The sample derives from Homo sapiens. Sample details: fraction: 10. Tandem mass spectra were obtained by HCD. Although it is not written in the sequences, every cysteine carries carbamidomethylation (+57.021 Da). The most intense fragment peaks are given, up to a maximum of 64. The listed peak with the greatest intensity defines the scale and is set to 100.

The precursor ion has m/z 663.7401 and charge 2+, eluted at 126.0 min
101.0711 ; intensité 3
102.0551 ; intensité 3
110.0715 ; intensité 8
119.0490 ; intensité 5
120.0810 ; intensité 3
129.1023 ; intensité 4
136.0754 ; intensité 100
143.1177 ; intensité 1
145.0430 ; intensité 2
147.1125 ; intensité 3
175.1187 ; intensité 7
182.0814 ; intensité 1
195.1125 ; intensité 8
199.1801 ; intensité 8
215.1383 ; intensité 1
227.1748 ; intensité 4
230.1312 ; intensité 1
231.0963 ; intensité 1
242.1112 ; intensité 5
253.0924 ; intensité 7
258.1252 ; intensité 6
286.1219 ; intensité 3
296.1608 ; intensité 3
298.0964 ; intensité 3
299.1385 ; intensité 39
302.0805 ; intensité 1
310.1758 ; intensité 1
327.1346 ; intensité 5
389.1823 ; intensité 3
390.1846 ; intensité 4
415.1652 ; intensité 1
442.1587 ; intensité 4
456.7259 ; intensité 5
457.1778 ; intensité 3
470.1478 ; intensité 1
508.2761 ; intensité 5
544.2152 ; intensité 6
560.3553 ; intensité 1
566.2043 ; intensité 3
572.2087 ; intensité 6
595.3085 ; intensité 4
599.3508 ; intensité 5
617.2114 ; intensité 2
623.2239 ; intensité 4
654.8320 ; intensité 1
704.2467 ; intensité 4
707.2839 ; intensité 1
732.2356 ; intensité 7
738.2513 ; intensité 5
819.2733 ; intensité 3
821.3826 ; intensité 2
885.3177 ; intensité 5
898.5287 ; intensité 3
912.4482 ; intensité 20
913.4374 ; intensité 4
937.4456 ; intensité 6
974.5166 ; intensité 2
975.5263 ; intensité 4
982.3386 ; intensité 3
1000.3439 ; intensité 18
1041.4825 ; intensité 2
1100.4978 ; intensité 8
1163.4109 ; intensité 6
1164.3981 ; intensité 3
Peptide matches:
* YYDFDGHCSY | 0.99
PTMs: only the fixed ones | Precursor error: -0.2 ppm | Cleavages seen: 7 of 9 | From protein: Mucin-2 (MUC2, Q02817) | Protein's organism: Homo sapiens | Residues the ladder does not order: H7-S9
Fragment annotation:
101.0711 ; intensité 3 unassigned
102.0551 ; intensité 3 unassigned
110.0715 ; intensité 8 H immonium
119.0490 ; intensité 5 unassigned
120.0810 ; intensité 3 F immonium
129.1023 ; intensité 4 unassigned
136.0754 ; intensité 100 Y immonium
143.1177 ; intensité 1 unassigned
145.0430 ; intensité 2 unassigned
147.1125 ; intensité 3 unassigned
175.1187 ; intensité 7 unassigned
182.0814 ; intensité 1 y1
195.1125 ; intensité 8 unassigned
199.1801 ; intensité 8 unassigned
215.1383 ; intensité 1 unassigned
227.1748 ; intensité 4 unassigned
230.1312 ; intensité 1 unassigned
231.0963 ; intensité 1 unassigned
242.1112 ; intensité 5 unassigned
253.0924 ; intensité 7 unassigned
258.1252 ; intensité 6 unassigned
286.1219 ; intensité 3 unassigned
296.1608 ; intensité 3 unassigned
298.0964 ; intensité 3 int HC
299.1385 ; intensité 39 a2
302.0805 ; intensité 1 unassigned
310.1758 ; intensité 1 unassigned
327.1346 ; intensité 5 b2
389.1823 ; intensité 3 unassigned
390.1846 ; intensité 4 unassigned
415.1652 ; intensité 1 unassigned
442.1587 ; intensité 4 b3
456.7259 ; intensité 5 unassigned
457.1778 ; intensité 3 unassigned
470.1478 ; intensité 1 int DGHC
508.2761 ; intensité 5 unassigned
544.2152 ; intensité 6 unassigned
560.3553 ; intensité 1 unassigned
566.2043 ; intensité 3 y4
572.2087 ; intensité 6 unassigned
595.3085 ; intensité 4 unassigned
599.3508 ; intensité 5 unassigned
617.2114 ; intensité 2 unassigned
623.2239 ; intensité 4 y5
654.8320 ; intensité 1 unassigned
704.2467 ; intensité 4 b5
707.2839 ; intensité 1 unassigned
732.2356 ; intensité 7 unassigned
738.2513 ; intensité 5 y6
819.2733 ; intensité 3 unassigned
821.3826 ; intensité 2 unassigned
885.3177 ; intensité 5 y7
898.5287 ; intensité 3 unassigned
912.4482 ; intensité 20 unassigned
913.4374 ; intensité 4 unassigned
937.4456 ; intensité 6 unassigned
974.5166 ; intensité 2 unassigned
975.5263 ; intensité 4 unassigned
982.3386 ; intensité 3 y8-H2O
1000.3439 ; intensité 18 y8
1041.4825 ; intensité 2 unassigned
1100.4978 ; intensité 8 unassigned
1163.4109 ; intensité 6 y9
1164.3981 ; intensité 3 unassigned